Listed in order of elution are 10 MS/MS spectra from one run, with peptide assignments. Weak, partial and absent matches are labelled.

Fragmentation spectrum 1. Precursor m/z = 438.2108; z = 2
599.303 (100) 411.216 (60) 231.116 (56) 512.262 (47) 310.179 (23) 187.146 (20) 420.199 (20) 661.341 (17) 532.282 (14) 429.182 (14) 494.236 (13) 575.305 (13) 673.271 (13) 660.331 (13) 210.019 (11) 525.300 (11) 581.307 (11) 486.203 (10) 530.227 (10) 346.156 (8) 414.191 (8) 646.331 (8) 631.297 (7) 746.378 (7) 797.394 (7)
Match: EFSTTYK
Confidence: confident, 99%
Modifications: none
Error: -0.2 ppm
Cleavages seen: 5 of 6
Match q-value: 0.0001
Protein's organism: Mus musculus
Order not shown by the fragments: Y6-K7
Labelled peaks:
m/z 599.30: y5
m/z 411.22: y3
m/z 512.26: y4
m/z 310.18: y2
m/z 746.38: y6

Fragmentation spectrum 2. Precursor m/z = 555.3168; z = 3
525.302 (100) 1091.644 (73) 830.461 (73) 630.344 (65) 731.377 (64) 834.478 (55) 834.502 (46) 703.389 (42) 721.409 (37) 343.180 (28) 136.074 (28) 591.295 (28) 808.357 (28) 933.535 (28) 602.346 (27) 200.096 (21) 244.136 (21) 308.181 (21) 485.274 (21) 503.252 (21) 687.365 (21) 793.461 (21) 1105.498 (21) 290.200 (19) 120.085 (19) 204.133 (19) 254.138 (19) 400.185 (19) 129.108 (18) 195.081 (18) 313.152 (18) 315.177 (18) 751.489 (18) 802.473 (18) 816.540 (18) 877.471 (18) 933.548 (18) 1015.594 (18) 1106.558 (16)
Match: RVPGGYTVINKFQGK
Confidence: probable, 90%
Modifications: none
Error: +4.8 ppm
Cleavages seen: 5 of 14
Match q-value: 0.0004
Protein's organism: Mus musculus
Order not shown by the fragments: R1-Y6, N10-Q13, G14-K15
Labelled peaks:
m/z 830.46: b8
m/z 630.34: b6
m/z 731.38: b7
m/z 834.48: y7
m/z 703.39: a7
m/z 721.41: y6
m/z 136.07: immonium Y
m/z 204.13: y2
m/z 933.55: y8

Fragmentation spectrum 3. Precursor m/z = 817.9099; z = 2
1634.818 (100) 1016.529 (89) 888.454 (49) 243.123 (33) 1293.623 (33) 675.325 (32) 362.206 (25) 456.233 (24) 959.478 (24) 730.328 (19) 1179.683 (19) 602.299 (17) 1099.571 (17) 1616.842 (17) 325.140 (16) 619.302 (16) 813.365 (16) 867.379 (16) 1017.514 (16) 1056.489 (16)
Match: ELVNYGANVNAQSQK
Confidence: probable, 90%
Modifications: none
Error: -0.5 ppm
Cleavages seen: 5 of 14
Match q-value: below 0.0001
Protein's organism: Mus musculus
Order not shown by the fragments: E1-V3, N4-Y5, N8-Q12, S13-K15
Labelled peaks:
m/z 1634.82: parent
m/z 1016.53: y10
m/z 888.45: y8
m/z 1293.62: y12
m/z 362.21: y3
m/z 959.48: y9
m/z 730.33: b7-NH3
m/z 619.30: b5

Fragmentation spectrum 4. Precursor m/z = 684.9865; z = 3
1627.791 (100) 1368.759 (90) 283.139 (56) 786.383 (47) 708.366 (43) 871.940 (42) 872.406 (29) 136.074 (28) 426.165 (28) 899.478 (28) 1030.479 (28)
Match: FYDPDQGTVMIDGHDSKK
Confidence: possible, 60%
Alternatives: something unlisted (possible, 40%)
Labelled peaks:
m/z 1627.79: y15
m/z 283.14: a2
m/z 786.38: y7
m/z 136.07: immonium Y
m/z 426.17: b3
m/z 1030.48: y9

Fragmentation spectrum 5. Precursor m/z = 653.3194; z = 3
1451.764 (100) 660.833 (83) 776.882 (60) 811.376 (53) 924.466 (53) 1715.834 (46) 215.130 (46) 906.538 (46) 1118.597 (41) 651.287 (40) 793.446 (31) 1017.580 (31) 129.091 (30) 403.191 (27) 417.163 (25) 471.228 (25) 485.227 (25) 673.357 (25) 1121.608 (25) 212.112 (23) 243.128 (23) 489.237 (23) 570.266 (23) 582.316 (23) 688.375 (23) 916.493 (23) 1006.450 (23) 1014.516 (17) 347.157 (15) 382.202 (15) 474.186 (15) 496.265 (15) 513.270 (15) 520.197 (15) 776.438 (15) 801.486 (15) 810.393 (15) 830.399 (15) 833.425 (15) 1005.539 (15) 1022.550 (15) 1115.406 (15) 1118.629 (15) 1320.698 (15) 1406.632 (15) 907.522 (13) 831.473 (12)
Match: EIYTMDSTTDIKADINK
Confidence: probable, 90%
Modifications: none
Error: +0.7 ppm
Cleavages seen: 6 of 16
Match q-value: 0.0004
Protein's organism: Mus musculus
Order not shown by the fragments: E1-I2, T4-M5, D6-S7, I11-K17
Labelled peaks:
m/z 660.83: y12²⁺
m/z 776.88: y14²⁺
m/z 1715.83: y15
m/z 1118.60: y10
m/z 489.24: b4-H2O
m/z 916.49: y8
m/z 801.49: y7

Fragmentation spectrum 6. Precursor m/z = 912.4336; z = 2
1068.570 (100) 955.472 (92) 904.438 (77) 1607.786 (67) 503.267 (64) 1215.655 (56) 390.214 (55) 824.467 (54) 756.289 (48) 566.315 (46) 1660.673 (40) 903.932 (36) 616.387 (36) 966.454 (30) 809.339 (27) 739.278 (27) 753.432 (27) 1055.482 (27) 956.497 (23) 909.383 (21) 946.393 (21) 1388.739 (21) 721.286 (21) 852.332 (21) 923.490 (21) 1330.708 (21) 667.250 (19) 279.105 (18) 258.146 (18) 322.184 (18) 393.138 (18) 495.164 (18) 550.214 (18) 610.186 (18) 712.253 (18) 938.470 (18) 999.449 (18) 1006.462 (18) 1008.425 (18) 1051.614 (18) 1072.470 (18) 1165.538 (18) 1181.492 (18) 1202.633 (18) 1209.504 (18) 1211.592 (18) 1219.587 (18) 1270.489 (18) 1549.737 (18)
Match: TDYDNFLMAHLINEK
Confidence: probable, 90%
Modifications: none
Error: -1.8 ppm
Cleavages seen: 6 of 14
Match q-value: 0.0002
Order not shown by the fragments: T1-D2, Y3-D4, L7-M8, H10-K15
Labelled peaks:
m/z 1068.57: y9
m/z 904.44: parent-NH3²⁺ isotope
m/z 1607.79: y13
m/z 1215.66: y10
m/z 824.47: y7
m/z 756.29: b6
m/z 903.93: parent-NH3²⁺
m/z 753.43: y6
m/z 852.33: b7-NH3
m/z 258.15: y2-H2O
m/z 393.14: int. YDN
m/z 495.16: b4
m/z 938.47: y8-NH3

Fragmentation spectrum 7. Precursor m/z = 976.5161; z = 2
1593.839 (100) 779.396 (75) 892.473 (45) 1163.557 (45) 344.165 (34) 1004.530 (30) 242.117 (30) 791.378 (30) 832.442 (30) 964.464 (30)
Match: SATVPFASVSLIPYC[Carbamidomethyl]LAR
Confidence: possible, 60%
Alternatives: something unlisted (possible, 40%)
Labelled peaks:
m/z 1593.84: y14
m/z 779.40: y6
m/z 892.47: y7
m/z 242.12: b3-H2O

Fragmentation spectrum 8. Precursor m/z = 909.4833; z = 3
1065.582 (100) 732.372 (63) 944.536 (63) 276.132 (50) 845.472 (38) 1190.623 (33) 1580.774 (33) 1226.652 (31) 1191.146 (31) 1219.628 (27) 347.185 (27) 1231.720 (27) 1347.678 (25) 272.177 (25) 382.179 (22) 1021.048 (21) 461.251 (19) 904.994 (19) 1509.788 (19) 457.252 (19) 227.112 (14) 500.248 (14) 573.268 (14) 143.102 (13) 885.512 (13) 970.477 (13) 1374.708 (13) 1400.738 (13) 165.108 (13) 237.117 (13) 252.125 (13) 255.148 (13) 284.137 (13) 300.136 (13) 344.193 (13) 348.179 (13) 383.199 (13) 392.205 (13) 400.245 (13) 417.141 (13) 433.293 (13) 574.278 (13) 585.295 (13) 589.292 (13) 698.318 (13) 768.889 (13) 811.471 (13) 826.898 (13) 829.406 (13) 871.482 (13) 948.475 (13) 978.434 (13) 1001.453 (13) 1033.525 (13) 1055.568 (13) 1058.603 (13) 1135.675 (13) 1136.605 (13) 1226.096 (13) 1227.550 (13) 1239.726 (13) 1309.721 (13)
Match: FQAPEIPLHLAYDSSLVIFQGQPR
Confidence: probable, 90%
Modifications: none
Error: +1.9 ppm
Cleavages seen: 10 of 23
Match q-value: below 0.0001
Protein's organism: Mus musculus
Order not shown by the fragments: F1-Q2, P4-E5, P7-A11, Y12-L16, F19-Q20, G21-Q22, P23-R24
Labelled peaks:
m/z 732.37: y6
m/z 944.54: y8
m/z 276.13: b2
m/z 845.47: y7
m/z 1190.62: y21²⁺
m/z 1219.63: b22-NH3²⁺
m/z 272.18: y2
m/z 1021.05: y18²⁺
m/z 1509.79: y13
m/z 457.25: y4
m/z 573.27: b5
m/z 255.15: y2-NH3
m/z 383.20: y3-NH3
m/z 826.90: b15-NH3²⁺

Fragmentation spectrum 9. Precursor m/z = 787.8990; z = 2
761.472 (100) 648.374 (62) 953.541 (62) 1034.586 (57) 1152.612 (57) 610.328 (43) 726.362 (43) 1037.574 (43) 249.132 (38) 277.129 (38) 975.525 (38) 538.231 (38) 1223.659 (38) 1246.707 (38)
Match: GFFADFEIPYLQK
Confidence: probable, 90%
Modifications: none
Error: +1.1 ppm
Cleavages seen: 3 of 12
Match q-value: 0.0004
Protein's organism: Mus musculus
Order not shown by the fragments: G1-A4, F6-I8, P9-K13
Labelled peaks:
m/z 648.37: y5
m/z 1152.61: y9
m/z 1037.57: y8
m/z 538.23: b5

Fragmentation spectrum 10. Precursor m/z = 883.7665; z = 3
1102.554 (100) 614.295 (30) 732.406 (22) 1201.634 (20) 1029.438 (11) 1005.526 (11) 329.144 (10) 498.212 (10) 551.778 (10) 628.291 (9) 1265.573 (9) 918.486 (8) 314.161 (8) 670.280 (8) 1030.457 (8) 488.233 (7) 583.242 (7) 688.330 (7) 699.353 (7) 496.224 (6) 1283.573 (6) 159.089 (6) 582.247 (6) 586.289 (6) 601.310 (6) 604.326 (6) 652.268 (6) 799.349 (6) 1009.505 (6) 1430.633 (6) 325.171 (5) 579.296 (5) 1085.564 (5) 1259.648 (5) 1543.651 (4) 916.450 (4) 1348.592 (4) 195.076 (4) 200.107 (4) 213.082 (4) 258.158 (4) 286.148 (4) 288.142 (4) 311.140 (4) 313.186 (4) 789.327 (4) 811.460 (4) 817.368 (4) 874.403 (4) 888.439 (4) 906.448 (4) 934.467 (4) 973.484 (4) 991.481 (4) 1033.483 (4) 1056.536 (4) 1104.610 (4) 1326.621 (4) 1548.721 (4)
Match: QAEWVPDFGPSSFVPSWGATVTGAR
Confidence: probable, 90%
Modifications: none
Error: +4.4 ppm
Cleavages seen: 8 of 24
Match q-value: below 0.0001
Protein's organism: Mus musculus
Order not shown by the fragments: Q1-E3, W4-V5, P6-G9, P10-F13, G18-R25
Labelled peaks:
m/z 1102.55: y11
m/z 614.30: b5
m/z 732.41: y8
m/z 1201.63: y12
m/z 1005.53: y10
m/z 329.14: b3
m/z 551.78: y11²⁺
m/z 918.49: y9
m/z 1030.46: b9
m/z 1283.57: b12-H2O
m/z 159.09: immonium W
m/z 601.31: y12²⁺
m/z 1009.51: y20-H2O²⁺
m/z 1430.63: b13-H2O
m/z 286.15: y3-NH3
m/z 311.14: b3-H2O

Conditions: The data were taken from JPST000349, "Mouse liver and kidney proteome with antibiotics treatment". Biological source: Mus musculus. Liver and kidney membrane fractions (crude and plasma membrane), digested and analysed on a TripleTOF 5600 in information-dependent acquisition mode. Recorded for this sample: material: liver. Protease: trypsin. The measurements were made on TripleTOF 5600.